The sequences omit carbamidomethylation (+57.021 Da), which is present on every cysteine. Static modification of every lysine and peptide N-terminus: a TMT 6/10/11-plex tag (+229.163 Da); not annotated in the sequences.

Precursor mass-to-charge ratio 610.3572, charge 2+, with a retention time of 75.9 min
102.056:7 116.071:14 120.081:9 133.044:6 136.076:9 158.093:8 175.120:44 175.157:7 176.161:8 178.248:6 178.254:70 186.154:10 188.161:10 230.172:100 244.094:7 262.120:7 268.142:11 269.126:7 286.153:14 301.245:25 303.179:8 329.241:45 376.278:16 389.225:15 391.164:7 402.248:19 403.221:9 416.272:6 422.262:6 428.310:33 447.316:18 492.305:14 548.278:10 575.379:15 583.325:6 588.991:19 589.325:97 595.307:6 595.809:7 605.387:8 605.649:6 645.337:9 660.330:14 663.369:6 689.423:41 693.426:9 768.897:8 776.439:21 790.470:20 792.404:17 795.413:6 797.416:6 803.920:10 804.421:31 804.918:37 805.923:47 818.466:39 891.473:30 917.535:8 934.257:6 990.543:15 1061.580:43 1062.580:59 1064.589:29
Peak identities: {"175.120": "y1 +R", "303.179": "y2 +Q", "402.248": "y3 +V", "645.337": "y5 +NE", "792.404": "y6 +F", "891.473": "y7 +V", "329.241": "b1 +V", "428.310": "b2 +V", "575.379": "b3 +F", "689.423": "b4 +N", "818.466": "b5 +E", "917.535": "b6 +V", "158.093": "y1-NH3", "286.153": "y2-NH3", "301.245": "a1", "790.470": "a5", "391.164": "int. FNE", "102.056": "Imm-E", "120.081": "Imm-F", "230.172": "tag ion"}
Rank 1: VVFNEVQR
Match probability: 0.99
Modified residues: only the fixed ones; Monoisotopic mass: 1218.6924 Da; Intensity explained: 39%; Cleavages seen: 7 of 7; Species: Desulfitobacterium hafniense; Order not fixed by the main ion series: none

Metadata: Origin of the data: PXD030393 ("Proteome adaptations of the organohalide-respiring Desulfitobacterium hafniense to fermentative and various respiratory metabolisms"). The sample analysed here came from Desulfitobacterium hafniense DCB-2. Enzyme used for proteolysis: trypsin. Instrument used: Orbitrap Fusion Lumos. Fragmentation used: HCD.